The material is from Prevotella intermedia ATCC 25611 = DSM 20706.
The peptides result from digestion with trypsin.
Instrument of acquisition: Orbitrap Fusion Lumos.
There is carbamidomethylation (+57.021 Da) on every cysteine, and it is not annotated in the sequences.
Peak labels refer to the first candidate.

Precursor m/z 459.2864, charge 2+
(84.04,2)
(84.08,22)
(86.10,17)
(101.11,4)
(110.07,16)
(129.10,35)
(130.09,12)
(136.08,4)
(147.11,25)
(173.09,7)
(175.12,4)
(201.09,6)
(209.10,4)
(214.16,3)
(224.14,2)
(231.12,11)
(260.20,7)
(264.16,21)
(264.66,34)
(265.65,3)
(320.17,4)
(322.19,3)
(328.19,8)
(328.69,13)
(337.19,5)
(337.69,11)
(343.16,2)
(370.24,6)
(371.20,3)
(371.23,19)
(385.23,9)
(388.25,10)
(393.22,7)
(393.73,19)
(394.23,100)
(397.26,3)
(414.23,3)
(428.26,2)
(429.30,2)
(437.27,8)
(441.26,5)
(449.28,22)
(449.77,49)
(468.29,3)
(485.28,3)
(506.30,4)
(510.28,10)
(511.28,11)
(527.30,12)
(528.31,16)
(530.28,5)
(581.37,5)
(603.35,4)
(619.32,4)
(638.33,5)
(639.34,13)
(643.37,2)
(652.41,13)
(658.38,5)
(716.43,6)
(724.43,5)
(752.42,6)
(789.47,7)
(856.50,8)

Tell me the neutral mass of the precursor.
Mass (neutral) 916.558 Da, computed as (m/z − 1.00728) × 2.

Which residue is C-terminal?
Residue: lysine (K).

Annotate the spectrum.
mz,ion
84.08,imm K-17
86.10,imm L/I
101.11,a1
110.07,imm H
129.10,y1-18
130.09,y1-17
147.11,y1
260.20,y2
320.17,b3-17
397.26,y3
468.29,y4
581.37,y5
652.41,y6
658.38,b6
789.47,y7

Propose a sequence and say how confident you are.
KHAIAHIK - 0.99

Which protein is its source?
ABC transporter permease (CUC04_09690, A0A2G9ICZ0), residues 401 to 408; the same sequence is also encoded elsewhere (other genes: 13).

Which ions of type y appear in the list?
y1, y2, y3, y4, y5, y6 and y7.

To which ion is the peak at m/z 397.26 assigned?
You are looking at y3 at m/z 397.26, which corresponds to the last 3 residues (HIK), charge 1+.